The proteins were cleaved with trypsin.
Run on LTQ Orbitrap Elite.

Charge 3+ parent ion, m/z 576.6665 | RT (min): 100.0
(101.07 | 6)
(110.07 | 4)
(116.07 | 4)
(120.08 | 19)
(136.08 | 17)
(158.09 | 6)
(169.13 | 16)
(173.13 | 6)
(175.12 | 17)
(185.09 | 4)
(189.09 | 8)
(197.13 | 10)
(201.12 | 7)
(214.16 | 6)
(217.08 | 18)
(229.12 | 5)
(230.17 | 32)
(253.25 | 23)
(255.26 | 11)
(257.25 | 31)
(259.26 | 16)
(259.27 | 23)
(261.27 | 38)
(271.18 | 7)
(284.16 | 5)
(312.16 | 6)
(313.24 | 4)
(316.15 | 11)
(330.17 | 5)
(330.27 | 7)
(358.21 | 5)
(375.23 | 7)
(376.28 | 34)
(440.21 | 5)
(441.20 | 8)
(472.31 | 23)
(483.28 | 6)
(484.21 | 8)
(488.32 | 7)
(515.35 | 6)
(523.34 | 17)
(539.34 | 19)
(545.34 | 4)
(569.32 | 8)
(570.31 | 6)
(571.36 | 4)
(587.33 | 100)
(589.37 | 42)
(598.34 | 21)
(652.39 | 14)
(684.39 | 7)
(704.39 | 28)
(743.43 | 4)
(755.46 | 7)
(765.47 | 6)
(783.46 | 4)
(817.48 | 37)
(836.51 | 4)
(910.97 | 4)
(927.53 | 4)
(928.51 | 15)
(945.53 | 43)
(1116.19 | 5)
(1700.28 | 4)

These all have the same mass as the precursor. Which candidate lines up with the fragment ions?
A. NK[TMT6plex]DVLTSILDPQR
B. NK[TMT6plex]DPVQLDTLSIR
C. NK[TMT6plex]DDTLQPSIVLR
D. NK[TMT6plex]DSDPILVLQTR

The answer is NK[TMT6plex]DPVQLDTLSIR, option B.

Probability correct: 0.99
Peaks accounted for:
mz,ion
175.12,y1
375.23,y3
488.32,y4
589.37,y5
704.39,y6
817.48,y7
945.53,y8
472.31,b2
587.33,b3
684.39,b4
783.46,b5
158.09,y1-17
271.18,y2-17
358.21,y3-17
571.36,y5-18
927.53,y8-18
928.51,y8-17
569.32,b3-18
755.46,a5
169.13,PV-28 internal
173.13,LS-28 internal
189.09,DT-28 internal
197.13,PV internal
201.12,LS internal
217.08,DT internal
229.12,LD internal
312.16,DPV internal
330.17,LDT internal
440.21,DPVQ internal
101.07,imm Q
230.17,intact tag